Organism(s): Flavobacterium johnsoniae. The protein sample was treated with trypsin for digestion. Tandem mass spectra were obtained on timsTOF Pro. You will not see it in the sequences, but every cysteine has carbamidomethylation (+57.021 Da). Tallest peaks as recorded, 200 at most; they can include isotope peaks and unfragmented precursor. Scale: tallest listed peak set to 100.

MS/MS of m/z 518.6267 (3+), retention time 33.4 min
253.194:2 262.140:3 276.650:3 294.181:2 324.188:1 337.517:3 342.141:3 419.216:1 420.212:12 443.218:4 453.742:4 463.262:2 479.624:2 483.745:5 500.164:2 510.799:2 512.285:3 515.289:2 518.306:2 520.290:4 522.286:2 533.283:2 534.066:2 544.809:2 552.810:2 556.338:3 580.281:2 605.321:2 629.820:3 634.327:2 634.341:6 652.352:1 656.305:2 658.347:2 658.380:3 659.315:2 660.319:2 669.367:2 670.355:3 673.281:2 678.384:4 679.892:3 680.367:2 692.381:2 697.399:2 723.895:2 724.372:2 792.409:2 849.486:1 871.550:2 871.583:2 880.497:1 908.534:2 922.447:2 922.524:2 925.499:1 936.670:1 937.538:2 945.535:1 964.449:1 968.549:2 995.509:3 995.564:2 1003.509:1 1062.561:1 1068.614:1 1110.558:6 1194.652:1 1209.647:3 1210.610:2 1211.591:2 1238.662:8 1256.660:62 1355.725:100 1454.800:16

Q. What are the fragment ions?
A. y2 at 262.140, y4 at 420.212, y5-H2O at 515.289, y6 at 634.341, y13-H2O++ at 669.367, y8 at 792.409, b8 at 849.486, y10 at 1003.509, y12-H2O at 1238.662, y12 at 1256.660, y13 at 1355.725, y14 at 1454.800

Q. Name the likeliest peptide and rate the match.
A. VVVPRPNSATISADK
P(correct): 0.99

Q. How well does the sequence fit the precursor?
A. Calculated m/z: 518.6264; error: +0.6 ppm.

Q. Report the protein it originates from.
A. GldM (gldM, Q5EGM3), residues 318 to 332 (shared; other genes: 2).